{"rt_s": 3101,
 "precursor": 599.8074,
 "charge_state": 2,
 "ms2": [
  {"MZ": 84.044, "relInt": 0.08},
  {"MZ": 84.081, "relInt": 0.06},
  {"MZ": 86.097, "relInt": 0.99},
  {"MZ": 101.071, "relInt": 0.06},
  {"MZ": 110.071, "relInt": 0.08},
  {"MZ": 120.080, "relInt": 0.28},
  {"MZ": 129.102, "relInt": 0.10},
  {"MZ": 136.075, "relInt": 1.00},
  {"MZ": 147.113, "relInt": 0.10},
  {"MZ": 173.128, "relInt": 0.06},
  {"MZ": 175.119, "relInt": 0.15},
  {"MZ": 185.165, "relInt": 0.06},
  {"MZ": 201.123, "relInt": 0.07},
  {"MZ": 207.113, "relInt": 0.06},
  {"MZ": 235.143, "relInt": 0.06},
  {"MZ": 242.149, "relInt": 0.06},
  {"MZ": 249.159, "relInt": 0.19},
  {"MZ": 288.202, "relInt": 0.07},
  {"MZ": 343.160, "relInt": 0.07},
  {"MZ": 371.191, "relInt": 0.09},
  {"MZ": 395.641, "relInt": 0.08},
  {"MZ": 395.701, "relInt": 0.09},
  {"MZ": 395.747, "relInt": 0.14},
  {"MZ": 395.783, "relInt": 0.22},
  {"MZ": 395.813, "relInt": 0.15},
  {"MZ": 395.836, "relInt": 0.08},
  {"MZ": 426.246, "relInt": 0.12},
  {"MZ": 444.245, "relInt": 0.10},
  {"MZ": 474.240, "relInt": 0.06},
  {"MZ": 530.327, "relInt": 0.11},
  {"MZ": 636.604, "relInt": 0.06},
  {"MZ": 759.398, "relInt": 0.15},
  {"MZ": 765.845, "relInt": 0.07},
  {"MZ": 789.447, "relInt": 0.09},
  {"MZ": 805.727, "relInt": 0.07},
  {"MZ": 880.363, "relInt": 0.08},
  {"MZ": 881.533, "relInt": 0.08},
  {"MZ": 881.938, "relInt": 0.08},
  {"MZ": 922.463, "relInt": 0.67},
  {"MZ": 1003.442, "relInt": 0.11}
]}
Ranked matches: {"LYYNDLEIR": 0.98}
Modified residues: none; Formula: C55H83N13O17; Theoretical neutral mass: 1197.6030 Da; Bonds covered: 5 of 8; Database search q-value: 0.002; Organism: Schistosoma mansoni; Stretches of unproven order: L1-Y2, N4-D5, L6-E7
Ion assignments:
| m/z | ion |
|---|---|
| 84.044 | imm. E-H2O |
| 86.097 | imm. L/I |
| 136.075 | imm. Y |
| 175.119 | y1 |
| 249.159 | a2 |
| 288.202 | y2 |
| 343.160 | int. NDL |
| 530.327 | y4 |
| 759.398 | y6 |
| 922.463 | y7 |

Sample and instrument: Sample source (organism): Schistosoma mansoni. Recorded for this sample: material: esophageal fragment of adult worm; time: adult, 45 days after mouse infection. The peptides come from proteins digested with trypsin. The peptides were measured on Q Exactive HF.